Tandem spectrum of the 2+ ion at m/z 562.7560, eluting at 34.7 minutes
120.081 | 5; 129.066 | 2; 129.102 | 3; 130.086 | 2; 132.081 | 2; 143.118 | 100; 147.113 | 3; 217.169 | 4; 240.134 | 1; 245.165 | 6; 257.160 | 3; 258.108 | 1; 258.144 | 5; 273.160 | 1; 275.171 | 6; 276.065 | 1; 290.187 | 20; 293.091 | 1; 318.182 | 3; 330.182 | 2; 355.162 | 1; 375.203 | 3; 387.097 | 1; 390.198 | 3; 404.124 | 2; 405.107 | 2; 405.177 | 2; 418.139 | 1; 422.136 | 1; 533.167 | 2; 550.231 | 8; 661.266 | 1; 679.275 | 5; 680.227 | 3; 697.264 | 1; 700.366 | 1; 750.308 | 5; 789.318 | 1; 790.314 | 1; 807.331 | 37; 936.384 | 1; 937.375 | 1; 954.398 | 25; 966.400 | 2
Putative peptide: (cam)-IFGAEC(cam)DQK, probability 70%
Observed mass: 1123.497 Da
Peak identities:
mz,ion
147.113,y1 +K
275.171,y2 +Q
390.198,y3 +D
550.231,y4 +C(cam)
679.275,y5 +E
750.308,y6 +A
807.331,y7 +G
954.398,y8 +F
318.182,b2 +(cam)-IF
375.203,b3 +G
129.102,y1-H2O
130.086,y1-NH3
257.160,y2-H2O
258.144,y2-NH3
661.266,y5-H2O
789.318,y7-H2O
936.384,y8-H2O
937.375,y8-NH3
143.118,a1
290.187,a2
129.066,GA internal
258.108,GAE internal
276.065,C(cam)D internal
387.097,EC(cam)D-H2O internal
404.124,C(cam)DQ internal
405.107,EC(cam)D internal
405.177,FGAE internal
418.139,GAEC(cam) internal
533.167,EC(cam)DQ internal
120.081,immonium F

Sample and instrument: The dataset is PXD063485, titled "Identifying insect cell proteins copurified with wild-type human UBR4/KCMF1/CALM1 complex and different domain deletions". The sample was prepared from Trichoplusia ni. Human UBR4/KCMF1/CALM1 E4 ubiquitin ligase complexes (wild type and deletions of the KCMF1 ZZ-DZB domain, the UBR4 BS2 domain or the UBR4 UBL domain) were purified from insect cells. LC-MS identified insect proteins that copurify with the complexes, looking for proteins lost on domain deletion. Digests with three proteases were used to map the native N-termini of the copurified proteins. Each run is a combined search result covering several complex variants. The sample: strain: High Five cells; material: purified recombinant human UBR4/KCMF1/CALM1 complex with copurified insect proteins; extract: HisTrap affinity and size-exclusion purification. The peptides result from digestion with trypsin. Instrument: Orbitrap Exploris 480; fragmentation: HCD.